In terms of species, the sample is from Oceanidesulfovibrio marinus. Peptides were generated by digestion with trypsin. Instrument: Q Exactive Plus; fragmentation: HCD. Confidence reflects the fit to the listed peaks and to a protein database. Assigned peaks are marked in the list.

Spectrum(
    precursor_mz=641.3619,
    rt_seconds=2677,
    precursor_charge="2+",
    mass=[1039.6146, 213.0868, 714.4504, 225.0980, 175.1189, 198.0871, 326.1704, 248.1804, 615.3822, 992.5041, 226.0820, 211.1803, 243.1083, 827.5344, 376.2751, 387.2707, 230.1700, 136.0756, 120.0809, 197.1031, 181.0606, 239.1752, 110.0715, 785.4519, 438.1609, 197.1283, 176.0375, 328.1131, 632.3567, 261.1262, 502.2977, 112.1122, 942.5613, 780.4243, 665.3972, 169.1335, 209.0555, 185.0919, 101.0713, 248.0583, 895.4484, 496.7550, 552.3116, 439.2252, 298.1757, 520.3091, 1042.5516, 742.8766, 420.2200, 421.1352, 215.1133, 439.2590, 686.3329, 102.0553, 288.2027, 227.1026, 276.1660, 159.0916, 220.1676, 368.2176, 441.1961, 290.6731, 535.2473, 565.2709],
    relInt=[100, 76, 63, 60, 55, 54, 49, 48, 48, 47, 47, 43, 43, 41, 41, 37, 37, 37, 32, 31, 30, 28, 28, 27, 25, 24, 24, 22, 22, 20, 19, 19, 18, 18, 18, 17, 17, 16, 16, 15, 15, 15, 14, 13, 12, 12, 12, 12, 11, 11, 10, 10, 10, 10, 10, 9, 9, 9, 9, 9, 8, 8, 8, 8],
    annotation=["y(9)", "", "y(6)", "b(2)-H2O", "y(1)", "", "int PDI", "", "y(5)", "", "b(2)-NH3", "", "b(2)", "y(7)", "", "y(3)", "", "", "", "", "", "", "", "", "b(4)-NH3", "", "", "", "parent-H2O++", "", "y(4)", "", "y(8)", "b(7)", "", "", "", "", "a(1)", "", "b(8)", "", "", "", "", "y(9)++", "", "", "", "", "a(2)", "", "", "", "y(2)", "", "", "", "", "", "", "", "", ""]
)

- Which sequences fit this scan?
  - QNPDIVLDVLR: 0.99

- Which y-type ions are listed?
  y1, y2, y3, y4, y5, y6, y7, y8 and y9.

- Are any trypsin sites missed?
  No.

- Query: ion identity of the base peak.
  The identity of the m/z 1039.6146 peak is y(9): the last 9 residues (PDIVLDVLR), charge 1+.